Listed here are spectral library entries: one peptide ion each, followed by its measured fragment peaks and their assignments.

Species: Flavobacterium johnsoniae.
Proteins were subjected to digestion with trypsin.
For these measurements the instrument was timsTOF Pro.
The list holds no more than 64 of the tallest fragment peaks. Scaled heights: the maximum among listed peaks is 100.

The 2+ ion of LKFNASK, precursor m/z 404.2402
216.1332 Th, 2.4 = y2-H2O
224.1753 Th, 3.5 = b2-H2O
225.1603 Th, 2.8 = b2-NH3
230.1465 Th, 4.5
234.1419 Th, 6.6 = y2
234.1492 Th, 2.4
242.1125 Th, 5.2
262.1165 Th, 7.3 = internal FN
262.1244 Th, 6.5
274.1217 Th, 3.6
277.1766 Th, 3.2
286.1563 Th, 3.5
293.1443 Th, 2.2
304.1639 Th, 2.6
305.1776 Th, 19.1 = y3
306.1389 Th, 3.3
317.1666 Th, 2.5
333.1500 Th, 5.8
333.1584 Th, 5.8
339.1830 Th, 2.9 = y6-NH3++
340.3301 Th, 2.4
346.1947 Th, 3.4
347.7019 Th, 3.7 = y6++
356.2099 Th, 3.7
359.1568 Th, 3.0
365.0991 Th, 4.4
366.1134 Th, 2.4
367.1382 Th, 4.1
372.1982 Th, 2.9
373.1888 Th, 6.6
384.1117 Th, 4.5
385.1535 Th, 5.5
389.2545 Th, 4.4 = b3
390.2124 Th, 3.2 = internal KFN
391.1952 Th, 2.6
394.6668 Th, 3.7
400.2133 Th, 2.5
401.2106 Th, 5.9 = y4-H2O
402.1940 Th, 12.2 = y4-NH3
416.2278 Th, 5.8
419.2245 Th, 31.9 = y4
423.1970 Th, 3.1
433.2659 Th, 4.2
445.2271 Th, 2.3
461.2489 Th, 3.4 = internal KFNA
489.3199 Th, 2.6
493.2333 Th, 3.1
496.2186 Th, 6.8
503.2620 Th, 4.3
514.2795 Th, 2.6
522.2728 Th, 4.0
532.2635 Th, 4.4
542.2874 Th, 2.8
548.2855 Th, 8.9 = y5-H2O
559.2328 Th, 2.6
566.2925 Th, 100.0 = y5
576.2695 Th, 3.4
583.2636 Th, 6.3
585.2546 Th, 2.4
676.3799 Th, 6.1 = y6-H2O
676.4077 Th, 2.9
678.3323 Th, 2.6
694.3863 Th, 55.8 = y6
710.3549 Th, 2.4
Reliability: 0.99

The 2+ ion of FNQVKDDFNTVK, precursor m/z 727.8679
246.1801 Th, 20.4 = y2
362.1821 Th, 18.0 = y6++
366.2195 Th, 10.8
390.0810 Th, 13.3
390.1840 Th, 14.6 = b3
435.2399 Th, 11.9
443.2546 Th, 17.7 = y4-H2O
461.2259 Th, 22.4
461.2701 Th, 16.6 = y4
472.2173 Th, 6.9 = b4-NH3
472.2413 Th, 6.4
489.2499 Th, 14.4 = b4
500.2176 Th, 15.7
507.2260 Th, 11.9
509.2465 Th, 18.2
546.2476 Th, 25.1 = b9-NH3++
568.2750 Th, 13.3
571.8137 Th, 20.2
575.2419 Th, 14.1
577.2528 Th, 18.2
588.3079 Th, 13.3 = y10-H2O++
589.3608 Th, 7.7
596.2775 Th, 9.9 = b10-H2O++
596.7725 Th, 18.8 = b10-NH3++
597.3143 Th, 8.6 = y10++
597.8214 Th, 16.0
605.7886 Th, 18.2
608.3441 Th, 32.3 = y5
612.3148 Th, 14.1
618.3403 Th, 16.3
632.3103 Th, 14.1
637.8091 Th, 20.4
652.8131 Th, 23.2
654.8376 Th, 36.2
660.3316 Th, 10.8
660.8363 Th, 19.3
676.2595 Th, 14.1
688.3372 Th, 9.4
704.2863 Th, 13.5
711.3301 Th, 21.8
714.3065 Th, 7.2
718.8590 Th, 19.9 = parent-H2O++
720.3104 Th, 34.3
720.3458 Th, 18.2
723.3239 Th, 16.3
730.0769 Th, 18.0
815.3509 Th, 8.3
820.3912 Th, 13.5 = y7-H2O
830.3678 Th, 5.2 = b7-NH3
838.3904 Th, 53.3 = y7
847.3885 Th, 57.5 = b7
847.4244 Th, 9.4
919.4573 Th, 27.9
966.4926 Th, 100.0 = y8
967.4704 Th, 10.5
994.4553 Th, 16.8 = b8
1065.5625 Th, 8.6 = y9
1066.5449 Th, 12.2
1091.4807 Th, 11.9 = b9-NH3
1109.5195 Th, 12.4
1156.5665 Th, 11.0
1176.5940 Th, 11.3 = y10-NH3
1191.5730 Th, 13.5
1264.6154 Th, 9.9
Reliability: 0.99